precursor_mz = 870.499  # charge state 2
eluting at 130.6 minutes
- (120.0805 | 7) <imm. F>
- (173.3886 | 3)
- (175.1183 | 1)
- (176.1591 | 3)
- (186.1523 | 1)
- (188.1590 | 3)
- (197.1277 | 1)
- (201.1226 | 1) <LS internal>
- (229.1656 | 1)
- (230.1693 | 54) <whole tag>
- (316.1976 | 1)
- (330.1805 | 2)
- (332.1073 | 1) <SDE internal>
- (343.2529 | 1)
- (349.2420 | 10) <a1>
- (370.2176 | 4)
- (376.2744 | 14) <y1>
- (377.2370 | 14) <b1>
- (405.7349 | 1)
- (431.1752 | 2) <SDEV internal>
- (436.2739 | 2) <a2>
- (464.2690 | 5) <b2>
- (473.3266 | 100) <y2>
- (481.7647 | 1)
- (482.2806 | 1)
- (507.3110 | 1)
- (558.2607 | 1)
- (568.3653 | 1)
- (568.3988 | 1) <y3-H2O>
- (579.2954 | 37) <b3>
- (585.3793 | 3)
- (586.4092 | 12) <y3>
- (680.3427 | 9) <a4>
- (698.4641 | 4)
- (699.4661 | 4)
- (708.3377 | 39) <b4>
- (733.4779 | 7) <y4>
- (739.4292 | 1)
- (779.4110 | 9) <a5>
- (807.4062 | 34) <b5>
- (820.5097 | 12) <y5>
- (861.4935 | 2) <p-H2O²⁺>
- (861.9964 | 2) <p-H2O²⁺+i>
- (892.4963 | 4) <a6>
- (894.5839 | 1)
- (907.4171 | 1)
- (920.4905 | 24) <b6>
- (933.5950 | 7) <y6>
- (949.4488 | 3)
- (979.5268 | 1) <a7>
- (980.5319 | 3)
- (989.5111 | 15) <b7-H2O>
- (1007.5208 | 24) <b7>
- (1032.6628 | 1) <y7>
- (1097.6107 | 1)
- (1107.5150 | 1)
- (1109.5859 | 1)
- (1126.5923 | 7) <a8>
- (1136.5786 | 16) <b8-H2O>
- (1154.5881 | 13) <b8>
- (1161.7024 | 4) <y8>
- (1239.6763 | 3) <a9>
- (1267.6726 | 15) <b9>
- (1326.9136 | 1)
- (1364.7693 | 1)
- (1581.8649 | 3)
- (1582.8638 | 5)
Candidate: (+229.16)-FSDEVLSFLPK(+229.16)
Conf.: very strong, 99%
Also possible: n/a
Chemical formula: C77[13C]8H132N14[15N]2O22
Share of listed intensity explained: 89%
Cleavages seen: 10 of 10
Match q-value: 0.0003

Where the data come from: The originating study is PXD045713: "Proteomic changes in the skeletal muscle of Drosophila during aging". Sample organism: Drosophila melanogaster. Sample details: run type: fraction series; strain: w1118; material: thorax (skeletal muscle), male; mixed conditions: age 1 week and 8 weeks; fraction: 4. The proteins were cleaved with trypsin. Instrument: Orbitrap Fusion, HCD.